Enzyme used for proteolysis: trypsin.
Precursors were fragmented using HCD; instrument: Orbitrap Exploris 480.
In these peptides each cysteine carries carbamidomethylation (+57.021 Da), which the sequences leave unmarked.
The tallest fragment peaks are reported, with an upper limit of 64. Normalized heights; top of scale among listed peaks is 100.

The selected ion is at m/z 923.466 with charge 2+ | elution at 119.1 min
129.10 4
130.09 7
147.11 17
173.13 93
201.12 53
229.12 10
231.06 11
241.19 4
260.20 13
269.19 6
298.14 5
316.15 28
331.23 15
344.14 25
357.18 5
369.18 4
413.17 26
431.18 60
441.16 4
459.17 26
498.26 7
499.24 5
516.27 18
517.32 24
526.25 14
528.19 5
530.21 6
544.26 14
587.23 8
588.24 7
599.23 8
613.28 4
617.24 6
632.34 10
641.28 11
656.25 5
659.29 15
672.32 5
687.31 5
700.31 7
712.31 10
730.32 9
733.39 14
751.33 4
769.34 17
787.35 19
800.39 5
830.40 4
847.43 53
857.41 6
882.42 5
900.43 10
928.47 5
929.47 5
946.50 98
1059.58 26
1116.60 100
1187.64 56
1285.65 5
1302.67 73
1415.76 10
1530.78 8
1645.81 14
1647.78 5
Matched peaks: 129.10 is y(1)-H2O, 130.09 is y(1)-NH3, 147.11 is y(1), 173.13 is a(2), 201.12 is b(2), 229.12 is int. ID, 231.06 is int. DD, 260.20 is y(2), 298.14 is b(3)-H2O, 316.15 is b(3), 331.23 is y(3), 344.14 is int. IDD, 357.18 is int. LDAG, 413.17 is b(4)-H2O, 431.18 is b(4), 459.17 is int. DDLD, 516.27 is a(5), 517.32 is y(4), 526.25 is b(5)-H2O, 544.26 is b(5), 632.34 is y(5), 641.28 is b(6)-H2O, 659.29 is b(6), 712.31 is b(7)-H2O, 730.32 is b(7), 733.39 is y(6), 769.34 is b(8)-H2O, 787.35 is b(8), 830.40 is y(7)-NH3, 847.43 is y(7), 882.42 is b(9)-H2O, 900.43 is b(9), 929.47 is y(8)-NH3, 946.50 is y(8), 1059.58 is y(9), 1116.60 is y(10), 1187.64 is y(11), 1285.65 is y(12)-NH3, 1302.67 is y(12), 1415.76 is y(13), 1530.78 is y(14), 1645.81 is y(15)
Possible identities:
#1 SIDDLDAGIVNTDWALK 99%
Mods: none
Calculated mass: 1844.9156 Da
Share of listed intensity explained: 90%
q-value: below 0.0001